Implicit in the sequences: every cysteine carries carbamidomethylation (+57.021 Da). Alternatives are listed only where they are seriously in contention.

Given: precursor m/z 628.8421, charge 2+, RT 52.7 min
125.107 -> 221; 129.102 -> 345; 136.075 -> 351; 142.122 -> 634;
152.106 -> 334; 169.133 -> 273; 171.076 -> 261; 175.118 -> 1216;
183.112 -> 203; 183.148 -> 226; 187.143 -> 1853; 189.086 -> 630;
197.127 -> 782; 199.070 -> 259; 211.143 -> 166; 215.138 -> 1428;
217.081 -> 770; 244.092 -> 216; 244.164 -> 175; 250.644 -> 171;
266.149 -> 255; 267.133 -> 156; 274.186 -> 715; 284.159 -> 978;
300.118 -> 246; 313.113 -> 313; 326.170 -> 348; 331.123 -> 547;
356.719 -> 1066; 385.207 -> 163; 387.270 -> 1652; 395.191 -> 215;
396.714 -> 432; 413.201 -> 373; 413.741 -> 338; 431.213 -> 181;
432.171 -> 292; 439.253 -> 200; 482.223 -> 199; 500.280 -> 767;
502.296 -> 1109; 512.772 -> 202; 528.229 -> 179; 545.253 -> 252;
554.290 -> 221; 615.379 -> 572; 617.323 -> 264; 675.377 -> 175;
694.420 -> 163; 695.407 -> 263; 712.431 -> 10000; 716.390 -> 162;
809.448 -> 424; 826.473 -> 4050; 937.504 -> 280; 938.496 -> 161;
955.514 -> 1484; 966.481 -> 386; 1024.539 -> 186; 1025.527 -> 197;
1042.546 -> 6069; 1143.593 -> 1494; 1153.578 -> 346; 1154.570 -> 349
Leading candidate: LTSENPIDLVR - almost certain
Elemental formula: C54H93N15O19
Precursor mass error: -6.0 ppm
Share of listed intensity explained: 86%
Bonds covered: 10 of 10
Fragment annotation: 171.076: internal TS-H2O; 175.118: y1; 183.148: internal PI-CO; 187.143: a2; 189.086: internal TS; 197.127: b2-H2O; 199.070: internal SE-H2O; 211.143: internal PI; 215.138: b2; 217.081: internal SE; 244.092: internal EN; 274.186: y2; 284.159: b3-H2O; 313.113: internal SEN-H2O; 326.170: internal PID; 331.123: internal SEN; 356.719: y6++; 387.270: y3; 413.201: b4-H2O; 413.741: y7++; 431.213: b4; 432.171: internal TSEN; 439.253: internal PIDL; 502.296: y4; 512.772: y9-H2O++; 528.229: b5-NH3; 545.253: b5; 615.379: y5; 694.420: y6-H2O; 695.407: y6-NH3; 712.431: y6; 809.448: y7-NH3; 826.473: y7; 937.504: y8-H2O; 938.496: y8-NH3; 955.514: y8; 966.481: b9-NH3; 1024.539: y9-H2O; 1025.527: y9-NH3; 1042.546: y9; 1143.593: y10

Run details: Protease used: trypsin. The mass spectrometer used was Orbitrap Fusion Lumos, with HCD as the fragmentation method.